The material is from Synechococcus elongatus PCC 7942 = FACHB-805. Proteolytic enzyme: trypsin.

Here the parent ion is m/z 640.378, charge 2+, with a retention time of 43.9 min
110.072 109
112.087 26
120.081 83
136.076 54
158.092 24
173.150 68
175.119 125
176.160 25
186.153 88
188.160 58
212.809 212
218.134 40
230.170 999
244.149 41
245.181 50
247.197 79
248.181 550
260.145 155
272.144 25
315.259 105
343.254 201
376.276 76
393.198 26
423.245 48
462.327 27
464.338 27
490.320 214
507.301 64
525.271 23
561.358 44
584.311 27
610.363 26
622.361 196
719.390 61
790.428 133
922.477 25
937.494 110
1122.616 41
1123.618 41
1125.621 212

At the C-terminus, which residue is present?
Lysine, i.e. K.

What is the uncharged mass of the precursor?
1278.741 Da, found by subtracting 1.00728 from the m/z and multiplying the difference by 2.

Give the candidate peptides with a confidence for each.
(+229.16)-LFAGGDNK(+229.16)
Confidence: very strong

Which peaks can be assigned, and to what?
120.081 immonium F | 230.170 cleaved tag | 315.259 a1 | 343.254 b1 | 376.276 y1 | 462.327 a2 | 490.320 b2 | 561.358 b3 | 719.390 y5 | 790.428 b6 | 937.494 y7

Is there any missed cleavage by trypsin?
Missed sites: 0.

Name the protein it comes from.
Histidine biosynthesis bifunctional protein HisIE (hisI, Q31LP4), residues 146 to 153.

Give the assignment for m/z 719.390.
Identity of m/z 719.390: y5 - the last 5 residues (GGDNK), charge 1+.

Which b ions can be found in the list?
b1, b2, b3 and b6.